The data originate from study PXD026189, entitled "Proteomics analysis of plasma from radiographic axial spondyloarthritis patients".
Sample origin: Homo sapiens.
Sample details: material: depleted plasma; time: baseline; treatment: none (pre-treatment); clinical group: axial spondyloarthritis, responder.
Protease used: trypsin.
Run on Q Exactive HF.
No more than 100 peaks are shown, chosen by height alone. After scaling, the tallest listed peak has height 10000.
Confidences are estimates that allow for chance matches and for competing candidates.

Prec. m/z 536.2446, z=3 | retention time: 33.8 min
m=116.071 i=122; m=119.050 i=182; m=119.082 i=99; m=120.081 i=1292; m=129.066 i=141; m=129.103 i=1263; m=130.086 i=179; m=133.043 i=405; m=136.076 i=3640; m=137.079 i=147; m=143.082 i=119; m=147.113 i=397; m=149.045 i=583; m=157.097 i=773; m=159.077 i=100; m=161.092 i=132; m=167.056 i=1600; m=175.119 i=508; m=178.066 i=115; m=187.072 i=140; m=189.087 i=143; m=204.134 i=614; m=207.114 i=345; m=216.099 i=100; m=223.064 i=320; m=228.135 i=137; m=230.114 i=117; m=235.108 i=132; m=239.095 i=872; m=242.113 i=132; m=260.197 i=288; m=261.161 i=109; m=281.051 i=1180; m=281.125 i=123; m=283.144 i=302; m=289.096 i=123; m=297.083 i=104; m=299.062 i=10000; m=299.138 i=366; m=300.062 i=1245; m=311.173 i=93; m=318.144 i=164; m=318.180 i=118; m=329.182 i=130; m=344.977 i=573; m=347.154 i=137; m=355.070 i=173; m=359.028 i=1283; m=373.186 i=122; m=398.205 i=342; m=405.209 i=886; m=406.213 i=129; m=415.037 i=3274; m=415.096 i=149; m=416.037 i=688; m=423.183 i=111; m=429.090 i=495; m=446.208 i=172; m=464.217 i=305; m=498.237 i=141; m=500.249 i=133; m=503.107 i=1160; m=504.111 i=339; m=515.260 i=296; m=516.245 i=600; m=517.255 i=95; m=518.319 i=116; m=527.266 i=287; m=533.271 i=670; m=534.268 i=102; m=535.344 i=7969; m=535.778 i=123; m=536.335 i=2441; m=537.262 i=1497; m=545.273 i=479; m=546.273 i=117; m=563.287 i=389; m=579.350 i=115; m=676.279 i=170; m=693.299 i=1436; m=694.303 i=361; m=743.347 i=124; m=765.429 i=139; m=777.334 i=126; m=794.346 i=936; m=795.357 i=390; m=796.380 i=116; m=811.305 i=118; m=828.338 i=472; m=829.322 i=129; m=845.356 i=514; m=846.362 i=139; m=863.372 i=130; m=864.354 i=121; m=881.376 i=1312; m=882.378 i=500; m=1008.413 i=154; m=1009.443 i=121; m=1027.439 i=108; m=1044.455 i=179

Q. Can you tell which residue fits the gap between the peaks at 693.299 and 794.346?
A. They sit 101.047 apart, and that matches threonine (T) (residue mass 101.048).

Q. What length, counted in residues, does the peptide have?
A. Length: 15 residues.

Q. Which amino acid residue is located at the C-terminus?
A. Lysine, symbol K.

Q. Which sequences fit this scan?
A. VGATSFYSTC(+57.02)QSNGK
Conf.: 99%
Could also be: none

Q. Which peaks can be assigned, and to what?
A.
147.113	y1
204.134	y2
318.180	y3
405.209	y4
533.271	y5
693.299	y6
347.154	y6^2
794.346	y7
881.376	y8
1044.455	y9
157.097	b2
228.135	b3
329.182	b4
563.287	b6
130.086	y1-NH3
515.260	y5-H2O
516.245	y5-NH3
676.279	y6-NH3
863.372	y8-H2O
864.354	y8-NH3
311.173	b4-H2O
398.205	b5-H2O
545.273	b6-H2O
129.103	a2
230.114	internal GAT
120.081	imm. F
133.043	imm. C(cam)
136.076	imm. Y
137.079	imm. Y isotope
406.213	y4 isotope
546.273	b6-H2O isotope
694.303	y6 isotope
882.378	y8 isotope